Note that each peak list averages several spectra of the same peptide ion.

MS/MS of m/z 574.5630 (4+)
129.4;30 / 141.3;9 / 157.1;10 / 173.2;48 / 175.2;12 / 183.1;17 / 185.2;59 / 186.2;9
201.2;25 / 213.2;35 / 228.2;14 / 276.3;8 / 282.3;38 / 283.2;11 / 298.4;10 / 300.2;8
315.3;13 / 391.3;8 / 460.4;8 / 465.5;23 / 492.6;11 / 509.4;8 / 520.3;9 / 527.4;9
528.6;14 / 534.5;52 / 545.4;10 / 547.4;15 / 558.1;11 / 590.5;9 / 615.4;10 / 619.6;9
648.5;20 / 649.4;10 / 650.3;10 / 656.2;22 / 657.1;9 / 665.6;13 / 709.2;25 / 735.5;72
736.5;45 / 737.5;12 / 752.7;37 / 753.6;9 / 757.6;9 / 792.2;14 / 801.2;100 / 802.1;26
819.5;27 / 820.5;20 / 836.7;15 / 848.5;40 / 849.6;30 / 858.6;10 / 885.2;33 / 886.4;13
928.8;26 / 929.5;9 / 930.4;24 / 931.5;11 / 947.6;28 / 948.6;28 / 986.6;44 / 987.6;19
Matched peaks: 545.4: y(4), 986.6: y(8), 665.6: y(11)++, 709.2: y(12)++, 752.7: y(13)++, 801.2: y(14)++, 534.5: y(14)+++, 836.7: y(15)++, 885.2: y(16)++, 590.5: y(16)+++, 928.8: y(17)++, 619.6: y(17)+++, 213.2: b(2), 185.2: a(2), 527.4: b(5) or b(11)++, 558.1: y(15)+++ or y(9)++, 987.6: y(8) isotope
Proposed sequence: VLVQSPAPSSSQKPNTEIERK [very high, 99%]
Formula: C98H167N29O34 | Calculated mass: 2294.2230 Da | Intensity explained: 37% | Order not fixed by the main ion series: V1-L2, V3-Q4, S11-K13, P14-E17, I18-K21

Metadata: Organism of origin: Zea mays. Fragmentation was done with HCD. MS2 resolution: low (0.5 m/z tolerance).